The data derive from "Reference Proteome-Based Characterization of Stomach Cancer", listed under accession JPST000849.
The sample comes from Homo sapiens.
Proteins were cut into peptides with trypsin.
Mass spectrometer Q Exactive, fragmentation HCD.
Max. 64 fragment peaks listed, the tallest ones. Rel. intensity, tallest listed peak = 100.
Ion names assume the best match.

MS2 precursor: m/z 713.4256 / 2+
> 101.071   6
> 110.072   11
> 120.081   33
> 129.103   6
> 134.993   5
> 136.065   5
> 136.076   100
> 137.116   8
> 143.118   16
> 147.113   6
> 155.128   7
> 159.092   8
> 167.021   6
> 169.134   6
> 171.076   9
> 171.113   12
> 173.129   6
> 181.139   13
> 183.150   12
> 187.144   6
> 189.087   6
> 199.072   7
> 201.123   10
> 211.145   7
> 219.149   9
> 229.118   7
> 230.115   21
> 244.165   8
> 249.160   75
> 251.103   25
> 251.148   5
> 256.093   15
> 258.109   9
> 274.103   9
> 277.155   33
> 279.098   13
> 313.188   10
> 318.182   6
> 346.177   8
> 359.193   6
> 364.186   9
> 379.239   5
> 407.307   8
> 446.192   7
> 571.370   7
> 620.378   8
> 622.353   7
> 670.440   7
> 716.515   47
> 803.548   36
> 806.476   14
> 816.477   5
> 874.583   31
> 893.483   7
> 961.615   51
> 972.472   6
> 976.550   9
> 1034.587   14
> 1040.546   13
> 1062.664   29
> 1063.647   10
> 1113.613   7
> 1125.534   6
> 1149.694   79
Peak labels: 181.139 = y_1 +R[Label:13C(6)] | 407.307 = y_3 +LL | 716.515 = y_6 +PLV | 803.548 = y_7 +S | 874.583 = y_8 +A | 961.615 = y_9 +S | 1062.664 = y_10 +T | 1149.694 = y_11 +S | 277.155 = b_2 +LY | 364.186 = b_3 +S | 346.177 = b_3-H2O | 249.160 = a_2 | 171.076 = int(ST-H2O) | 183.150 = int(PL-CO) | 189.087 = int(ST) | 211.145 = int(PL) | 251.103 = int(YS) | 136.076 = immonium Y
Top hit: LYSTSASPLVLLR[Label:13C(6)] - 99%
Modified residues: a heavy SILAC label on R13; Formula: C59[13C]6H110N16O19; Theoretical neutral mass: 1424.8334 Da; Explained intensity: 58%; Bond coverage: 8 of 12; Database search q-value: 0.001; Source protein: Ubiquinone biosynthesis monooxygenase COQ6, mitochondrial (COQ6, Q9Y2Z9); Position in protein: 433-445; Organism: Homo sapiens; Neutral mass: 1424.837 Da